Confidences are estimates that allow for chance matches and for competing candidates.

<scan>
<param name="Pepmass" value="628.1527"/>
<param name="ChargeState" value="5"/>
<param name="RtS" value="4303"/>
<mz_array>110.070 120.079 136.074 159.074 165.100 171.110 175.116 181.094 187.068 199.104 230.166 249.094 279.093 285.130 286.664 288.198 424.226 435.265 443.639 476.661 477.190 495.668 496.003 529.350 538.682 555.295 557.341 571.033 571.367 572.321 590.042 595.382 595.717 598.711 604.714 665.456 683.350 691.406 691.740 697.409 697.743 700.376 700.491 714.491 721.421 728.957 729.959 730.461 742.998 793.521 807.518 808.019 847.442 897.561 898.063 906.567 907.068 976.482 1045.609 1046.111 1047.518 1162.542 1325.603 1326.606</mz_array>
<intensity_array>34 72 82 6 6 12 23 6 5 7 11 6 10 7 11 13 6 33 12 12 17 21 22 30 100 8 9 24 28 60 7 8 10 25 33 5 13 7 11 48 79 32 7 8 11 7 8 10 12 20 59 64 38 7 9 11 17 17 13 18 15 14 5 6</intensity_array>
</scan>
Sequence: [TMT6plex]-IK[TMT6plex]LK[TMT6plex]GTVGEPTYDAEFQHFLR
Probability correct: 99%
Calculated monoisotopic mass: 3135.7689 Da
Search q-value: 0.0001
From protein: Cytoplasmic dynein 1 heavy chain 1 (Dync1h1, Q9JHU4)
Taxon: Mus musculus
Residues whose order the peaks leave open: I1-T6
Labelled peaks: [(175.116, "y_1"), (288.198, "y_2"), (435.265, "y_3"), (572.321, "y_4"), (286.664, "y_4²⁺"), (700.376, "y_5"), (847.442, "y_6"), (424.226, "y_6²⁺"), (976.482, "y_7"), (1047.518, "y_8"), (1162.542, "y_9"), (1325.603, "y_10"), (443.639, "b_6³⁺"), (714.491, "b_7²⁺"), (476.661, "b_7³⁺"), (742.998, "b_8²⁺"), (495.668, "b_8³⁺"), (807.518, "b_9²⁺"), (538.682, "b_9³⁺"), (571.033, "b_10³⁺"), (906.567, "b_11²⁺"), (604.714, "b_11³⁺"), (1045.609, "b_13²⁺"), (697.409, "b_13³⁺"), (555.295, "y_4-NH3"), (683.350, "y_5-NH3"), (897.561, "b_11-H2O²⁺"), (159.074, "int(GT)"), (171.110, "int(PT-CO)"), (181.094, "int(PT-H2O)"), (187.068, "int(GE)"), (199.104, "int(PT)"), (279.093, "int(YD)"), (285.130, "int(HF)"), (477.190, "int(PTYD)"), (110.070, "H immonium"), (120.079, "F immonium"), (136.074, "Y immonium"), (230.166, "intact tag"), (496.003, "b_8³⁺ iso1"), (571.367, "b_10³⁺ iso1"), (697.743, "b_13³⁺ iso1"), (808.019, "b_9²⁺ iso1"), (898.063, "b_11-H2O²⁺ iso1"), (907.068, "b_11²⁺ iso1"), (1046.111, "b_13²⁺ iso1"), (1326.606, "y_10 iso1")]

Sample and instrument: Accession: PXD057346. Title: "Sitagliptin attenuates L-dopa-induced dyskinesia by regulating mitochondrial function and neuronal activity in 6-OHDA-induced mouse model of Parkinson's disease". Species sampled: Mus musculus. Sample conditions: run type: fraction series; material: striatum; mixed conditions: vehicle + L-dopa and sitagliptin + L-dopa; fraction: fraction 01. The protease used was trypsin. Fragmentation by HCD; spectra measured on Orbitrap Exploris 240.